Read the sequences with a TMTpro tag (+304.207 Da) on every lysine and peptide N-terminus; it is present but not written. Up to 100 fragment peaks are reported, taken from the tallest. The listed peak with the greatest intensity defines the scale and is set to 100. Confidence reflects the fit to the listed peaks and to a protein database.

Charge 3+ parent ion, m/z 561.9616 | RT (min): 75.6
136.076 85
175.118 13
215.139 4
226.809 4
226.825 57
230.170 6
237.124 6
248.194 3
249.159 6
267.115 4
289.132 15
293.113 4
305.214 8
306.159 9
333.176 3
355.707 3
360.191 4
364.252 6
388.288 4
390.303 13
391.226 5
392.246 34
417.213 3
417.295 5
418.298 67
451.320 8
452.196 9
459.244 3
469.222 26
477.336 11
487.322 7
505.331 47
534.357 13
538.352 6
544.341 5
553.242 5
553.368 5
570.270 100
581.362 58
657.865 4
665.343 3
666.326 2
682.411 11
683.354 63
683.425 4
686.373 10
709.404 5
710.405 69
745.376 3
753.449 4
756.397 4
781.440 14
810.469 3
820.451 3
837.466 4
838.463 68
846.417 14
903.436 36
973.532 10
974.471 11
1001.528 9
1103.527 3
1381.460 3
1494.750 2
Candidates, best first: {"LYEAGYITYMR": "almost certain, 99%"}
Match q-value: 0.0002 | Neutral mass: 1682.863 Da | Residues the ladder does not order: none
Marked peaks: 175.118 [y1], 306.159 [y2], 469.222 [y3], 570.270 [y4], 683.354 [y5], 846.417 [y6], 903.436 [y7], 974.471 [y8], 1103.527 [y9], 418.298 [b1], 581.362 [b2], 710.405 [b3], 781.440 [b4], 838.463 [b5], 1001.528 [b6], 289.132 [y2-NH3], 452.196 [y3-NH3], 553.242 [y4-NH3], 665.343 [y5-H2O], 666.326 [y5-NH3], 333.176 [y5-H2O++], 820.451 [b5-H2O], 390.303 [a1], 553.368 [a2], 682.411 [a3], 753.449 [a4], 810.469 [a5], 973.532 [a6], 215.139 [int. IT], 293.113 [int. YE], 136.076 [Y immonium], 305.214 [cleaved tag]

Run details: Digest: trypsin. The instrument used was Orbitrap Fusion Lumos.